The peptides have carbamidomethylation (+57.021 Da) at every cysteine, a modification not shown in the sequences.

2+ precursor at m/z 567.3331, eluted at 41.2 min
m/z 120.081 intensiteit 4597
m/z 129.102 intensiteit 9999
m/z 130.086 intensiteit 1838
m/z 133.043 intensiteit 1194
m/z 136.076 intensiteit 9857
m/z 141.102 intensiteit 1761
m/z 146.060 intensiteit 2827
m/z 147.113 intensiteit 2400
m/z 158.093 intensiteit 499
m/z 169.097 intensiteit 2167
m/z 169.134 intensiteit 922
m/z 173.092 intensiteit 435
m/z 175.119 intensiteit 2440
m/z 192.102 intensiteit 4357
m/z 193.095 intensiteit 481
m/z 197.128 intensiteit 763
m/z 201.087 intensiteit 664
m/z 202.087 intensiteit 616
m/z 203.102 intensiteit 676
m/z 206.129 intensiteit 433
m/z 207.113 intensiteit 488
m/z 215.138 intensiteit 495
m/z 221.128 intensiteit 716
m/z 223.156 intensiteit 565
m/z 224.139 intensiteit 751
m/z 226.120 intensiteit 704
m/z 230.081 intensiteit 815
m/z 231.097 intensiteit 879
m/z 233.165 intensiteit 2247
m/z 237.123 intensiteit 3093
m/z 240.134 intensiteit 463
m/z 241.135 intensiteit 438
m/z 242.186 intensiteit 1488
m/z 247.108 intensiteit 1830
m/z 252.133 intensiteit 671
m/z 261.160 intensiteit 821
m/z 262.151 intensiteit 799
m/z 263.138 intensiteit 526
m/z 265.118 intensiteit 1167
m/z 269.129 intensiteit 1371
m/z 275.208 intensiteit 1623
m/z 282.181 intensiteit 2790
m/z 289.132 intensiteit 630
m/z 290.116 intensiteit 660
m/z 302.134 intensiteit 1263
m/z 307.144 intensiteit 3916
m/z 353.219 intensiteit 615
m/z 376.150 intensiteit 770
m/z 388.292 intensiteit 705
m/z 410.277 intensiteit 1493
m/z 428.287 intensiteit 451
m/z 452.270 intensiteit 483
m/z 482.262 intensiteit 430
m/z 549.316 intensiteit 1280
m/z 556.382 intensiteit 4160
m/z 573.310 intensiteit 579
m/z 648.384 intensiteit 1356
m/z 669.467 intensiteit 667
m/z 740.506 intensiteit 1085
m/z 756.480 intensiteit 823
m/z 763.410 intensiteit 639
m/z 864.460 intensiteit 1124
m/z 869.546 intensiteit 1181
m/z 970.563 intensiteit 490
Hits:
#1 YTEALPALKK [0.99]
Modified residues: none | Molecular formula: C53H88N12O15 | Intensity explained: 47% | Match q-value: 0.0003 | Source protein: TPR domain protein (TDE_2672, Q73JA3) | Position in protein: 181-190 | Organism: Treponema denticola | Residues the ladder does not order: Y1-T2, P6-A7
Annotation:
| m/z | ion |
|---|---|
| 147.113 | y1 +K |
| 275.208 | y2 +K |
| 388.292 | y3 +L |
| 556.382 | y5 +PA |
| 669.467 | y6 +L |
| 740.506 | y7 +A |
| 869.546 | y8 +E |
| 265.118 | b2 +YT |
| 129.102 | y1-H2O |
| 130.086 | y1-NH3 |
| 247.108 | b2-H2O |
| 376.150 | b3-H2O |
| 237.123 | a2 |
| 282.181 | int. ALP |
| 302.134 | int. TEA |
| 353.219 | int. ALPA |
| 410.277 | int. PALK |
| 136.076 | imm Y |

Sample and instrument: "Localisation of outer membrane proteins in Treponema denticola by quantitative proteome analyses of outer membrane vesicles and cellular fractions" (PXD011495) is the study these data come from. The biological source of the sample is Treponema denticola ATCC 35405. Recorded for this sample: strain: ATCC 35405. Proteins were proteolysed with trypsin. MS2 spectra: HCD, acquired on Q Exactive.